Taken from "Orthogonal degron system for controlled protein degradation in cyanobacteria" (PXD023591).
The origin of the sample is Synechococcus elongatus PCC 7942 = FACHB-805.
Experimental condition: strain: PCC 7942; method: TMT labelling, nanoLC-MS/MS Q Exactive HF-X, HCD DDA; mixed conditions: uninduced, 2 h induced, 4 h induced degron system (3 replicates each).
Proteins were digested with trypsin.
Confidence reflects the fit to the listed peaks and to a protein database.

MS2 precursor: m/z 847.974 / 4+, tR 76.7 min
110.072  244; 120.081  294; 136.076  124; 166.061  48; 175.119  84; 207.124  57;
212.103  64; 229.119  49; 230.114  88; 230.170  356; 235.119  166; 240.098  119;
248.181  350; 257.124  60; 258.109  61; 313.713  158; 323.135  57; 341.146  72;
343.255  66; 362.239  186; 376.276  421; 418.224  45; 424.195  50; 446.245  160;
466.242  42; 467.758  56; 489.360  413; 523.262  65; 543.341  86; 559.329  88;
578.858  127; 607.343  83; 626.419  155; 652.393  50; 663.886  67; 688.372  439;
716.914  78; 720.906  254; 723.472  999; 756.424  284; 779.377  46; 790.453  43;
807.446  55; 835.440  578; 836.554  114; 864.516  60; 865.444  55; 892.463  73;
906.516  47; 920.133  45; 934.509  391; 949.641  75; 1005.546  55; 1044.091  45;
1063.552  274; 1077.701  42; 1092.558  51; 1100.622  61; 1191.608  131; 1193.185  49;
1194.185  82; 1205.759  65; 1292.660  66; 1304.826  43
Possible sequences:
1) (tmt)-TDIEFVEQTQQLGTGHAVQQLLPHLK(tmt) [99%]
Elemental formula: C146[13C]8H248N38[15N]2O45; Monoisotopic mass: 3387.8556 Da; Explained intensity: 71%; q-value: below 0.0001; Protein match: Bifunctional protein GlmU (glmU, Q31RJ9); Protein's organism: Synechococcus elongatus; Measured neutral mass: 3387.867 Da; Order not fixed by the main ion series: T1-D2, Q10-L12, G13-A17
Identified fragments:
110.072,H immonium
120.081,F immonium
207.124,internal-PH-CO
212.103,internal-QT-H2O
229.119,internal-DI
230.114,internal-QT
230.170,cleaved tag
235.119,internal-PH
240.098,internal-EQ-H2O
257.124,internal-QQ
258.109,internal-EQ
313.713,y3++
362.239,y4++
376.276,y1
446.245,b2
489.360,y2
559.329,b3
626.419,y3
688.372,b4
723.472,y4
807.446,a5
835.440,b5
836.554,y5
864.516,y14++
906.516,a6
934.509,b6
949.641,y6
1063.552,b7
1077.701,y7
1092.558,b18++
1191.608,b8
1205.759,y8
1292.660,b9
1304.826,y9